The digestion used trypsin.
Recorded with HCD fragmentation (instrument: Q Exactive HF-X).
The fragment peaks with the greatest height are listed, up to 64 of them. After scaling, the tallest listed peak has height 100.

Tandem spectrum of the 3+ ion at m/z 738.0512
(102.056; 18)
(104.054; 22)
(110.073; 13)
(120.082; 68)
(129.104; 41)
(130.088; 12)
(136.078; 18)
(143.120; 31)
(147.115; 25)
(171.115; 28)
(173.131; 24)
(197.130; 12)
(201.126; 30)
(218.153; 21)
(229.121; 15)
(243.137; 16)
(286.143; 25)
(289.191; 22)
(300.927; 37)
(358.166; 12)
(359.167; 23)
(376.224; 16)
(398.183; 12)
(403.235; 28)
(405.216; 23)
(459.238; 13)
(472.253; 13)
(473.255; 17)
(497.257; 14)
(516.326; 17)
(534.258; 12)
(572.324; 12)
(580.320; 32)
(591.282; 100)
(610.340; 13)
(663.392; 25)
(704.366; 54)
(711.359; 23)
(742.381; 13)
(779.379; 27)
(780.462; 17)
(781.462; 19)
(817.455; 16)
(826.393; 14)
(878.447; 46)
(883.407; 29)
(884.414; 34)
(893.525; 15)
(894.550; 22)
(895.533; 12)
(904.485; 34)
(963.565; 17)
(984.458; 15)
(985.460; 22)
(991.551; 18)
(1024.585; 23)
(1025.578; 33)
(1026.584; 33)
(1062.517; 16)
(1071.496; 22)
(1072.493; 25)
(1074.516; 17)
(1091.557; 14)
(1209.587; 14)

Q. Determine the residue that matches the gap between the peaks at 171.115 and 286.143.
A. Observed 115.028, residue mass 115.027, matched to aspartate (D).

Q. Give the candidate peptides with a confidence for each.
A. GIDLSFDKGEFVSILGESGGGK (prob. 0.99)

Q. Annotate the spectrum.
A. y7 = 591.282; imm F = 120.082; y8 = 704.366; y1-H2O = 129.104; y10 = 904.485; a2 = 143.120; b2 = 171.115; b3 = 286.143; y1 = 147.115; y5 = 405.216; imm E = 102.056; y9 = 817.455; b10 = 1062.517; b11 = 1209.587; y6 = 534.258; y1-NH3 = 130.088

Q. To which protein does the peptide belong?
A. ATP-binding cassette domain-containing protein (KII88_01770, A0AB35FXN7, Leuconostoc gelidum), residues 25 to 46; the same sequence is also encoded elsewhere (other genes: 1).